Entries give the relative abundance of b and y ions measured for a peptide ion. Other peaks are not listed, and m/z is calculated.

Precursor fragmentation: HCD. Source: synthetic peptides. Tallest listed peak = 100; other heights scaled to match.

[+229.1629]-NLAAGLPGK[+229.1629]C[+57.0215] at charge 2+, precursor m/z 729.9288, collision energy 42
344.213	69	b1
457.297	39	b2
528.334	42	b3
593.328	7	y3
599.371	26	b4
640.908	3	b9²⁺
656.393	60	b5
690.381	100	y4
769.477	22	b6
803.465	5	y5
860.486	11	y6
923.551	2	b8
931.523	9	y7
1002.560	6	y8
1115.644	2	y9

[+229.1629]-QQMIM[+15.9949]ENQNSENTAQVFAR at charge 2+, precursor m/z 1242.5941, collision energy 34
175.119	46	y1
246.156	23	y2
358.229	85	b1
393.224	38	y3
486.287	77	b2
492.293	15	y4
617.328	100	b3
620.352	23	y5
691.389	23	y6
730.412	100	b4
792.436	15	y7
877.447	15	b5
906.479	38	y8
1006.490	15	b6
1035.522	8	y9
1120.533	8	b7
1122.554	23	y10
1236.597	15	y11
1364.655	15	y12
1478.698	23	y13
1607.741	8	y14

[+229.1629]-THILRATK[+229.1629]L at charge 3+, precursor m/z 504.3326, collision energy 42
132.102	3	y1
234.642	13	b2²⁺
291.184	11	b3²⁺
331.218	25	b1
347.726	4	b4²⁺
409.276	3	y5²⁺
425.777	13	b5²⁺
461.295	2	b6²⁺
465.819	5	y6²⁺
468.277	100	b2
489.360	18	y2
511.819	3	b7²⁺
522.361	7	y7²⁺
581.361	29	b3
590.407	19	y3
590.890	14	y8²⁺
661.445	32	y4
694.445	8	b4
817.546	2	y5
930.630	2	y6
1022.631	3	b7

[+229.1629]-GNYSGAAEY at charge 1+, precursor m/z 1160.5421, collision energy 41
182.081	2	y1
287.192	53	b1
401.235	100	b2
564.298	39	b3
651.330	44	b4
708.351	59	b5
779.389	23	b6
850.426	4	b7
979.468	1	b8

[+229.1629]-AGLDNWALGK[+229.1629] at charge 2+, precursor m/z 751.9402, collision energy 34
301.207	35	b1
358.229	23	b2
376.276	28	y1
433.297	67	y2
471.313	21	b3
546.381	43	y3
586.340	100	b4
617.418	43	y4
700.383	30	b5
803.498	17	y5
886.462	19	b6
917.541	40	y6
957.499	25	b7
1032.568	10	y7
1070.583	13	b8
1127.605	5	b9
1202.673	9	y9

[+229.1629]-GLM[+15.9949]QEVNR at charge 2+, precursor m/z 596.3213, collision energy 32
175.119	100	y1
287.192	22	b1
289.162	13	y2
388.230	73	y3
400.276	40	b2
517.273	12	y4
547.311	33	b3
645.331	22	y5
675.370	24	b4
792.367	8	y6
804.412	52	b5
903.481	28	b6
1017.524	31	b7